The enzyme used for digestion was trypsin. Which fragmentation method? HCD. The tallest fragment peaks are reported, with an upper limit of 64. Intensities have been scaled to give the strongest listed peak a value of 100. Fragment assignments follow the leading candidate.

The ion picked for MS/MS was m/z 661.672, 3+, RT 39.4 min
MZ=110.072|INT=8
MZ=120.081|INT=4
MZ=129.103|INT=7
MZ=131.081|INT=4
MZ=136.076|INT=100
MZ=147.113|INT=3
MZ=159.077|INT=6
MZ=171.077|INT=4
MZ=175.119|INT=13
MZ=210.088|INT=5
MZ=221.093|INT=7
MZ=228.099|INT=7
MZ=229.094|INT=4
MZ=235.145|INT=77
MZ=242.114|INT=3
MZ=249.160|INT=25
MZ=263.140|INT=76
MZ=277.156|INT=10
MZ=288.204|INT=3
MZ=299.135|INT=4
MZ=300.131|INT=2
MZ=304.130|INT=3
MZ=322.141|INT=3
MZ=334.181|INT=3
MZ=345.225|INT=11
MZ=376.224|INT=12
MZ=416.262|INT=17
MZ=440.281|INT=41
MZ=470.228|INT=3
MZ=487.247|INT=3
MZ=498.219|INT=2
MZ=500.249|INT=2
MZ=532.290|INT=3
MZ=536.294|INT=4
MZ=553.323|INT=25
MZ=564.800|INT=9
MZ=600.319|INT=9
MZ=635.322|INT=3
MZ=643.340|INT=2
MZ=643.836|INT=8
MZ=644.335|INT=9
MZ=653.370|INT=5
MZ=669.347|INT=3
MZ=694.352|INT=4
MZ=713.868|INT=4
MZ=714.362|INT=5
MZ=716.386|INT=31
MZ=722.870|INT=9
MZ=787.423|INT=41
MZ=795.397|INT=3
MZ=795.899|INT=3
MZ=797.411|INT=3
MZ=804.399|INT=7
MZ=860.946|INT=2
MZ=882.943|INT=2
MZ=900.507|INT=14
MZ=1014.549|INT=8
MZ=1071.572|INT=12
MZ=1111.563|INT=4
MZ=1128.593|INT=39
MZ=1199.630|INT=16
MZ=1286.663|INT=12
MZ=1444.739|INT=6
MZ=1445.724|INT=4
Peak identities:
mz,ion
175.119,y1 +R
288.204,y2 +L
345.225,y3 +G
416.262,y4 +A
553.323,y5 +H
716.386,y6 +Y
787.423,y7 +A
900.507,y8 +L
1014.549,y9 +N
1071.572,y10 +G
536.294,y10++
1128.593,y11 +G
564.800,y11++
1199.630,y12 +A
600.319,y12++
1286.663,y13 +S
643.836,y13++
1444.739,y15 +GT
722.870,y15++
804.399,y16++ +Y
860.946,y17++ +L
263.140,b2 +VY
376.224,b3 +L
1111.563,y11-NH3
635.322,y13-NH3++
713.868,y15-H2O++
714.362,y15-NH3++
795.397,y16-H2O++
235.145,a2
131.081,GT-CO internal
159.077,GT internal
221.093,YG internal
229.094,GGN internal
249.160,YL-CO internal
277.156,YL internal
300.131,AGGN internal
304.130,YGT-H2O internal
322.141,YGT internal
110.072,imm. H
136.076,imm. Y
644.335,y13++ 13C
795.899,y16-H2O++ 13C
Potential peptides:
#1 VYLYGTSAGGNLAYHAGLR - 99%
Mods: none | Monoisotopic mass: 1982.0010 Da | Intensity explained: 85% | Cleavages seen: 16 of 18 | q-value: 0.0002 | Observed mass: 1981.994 Da | Stretches of unproven order: V1-Y2, G5-T6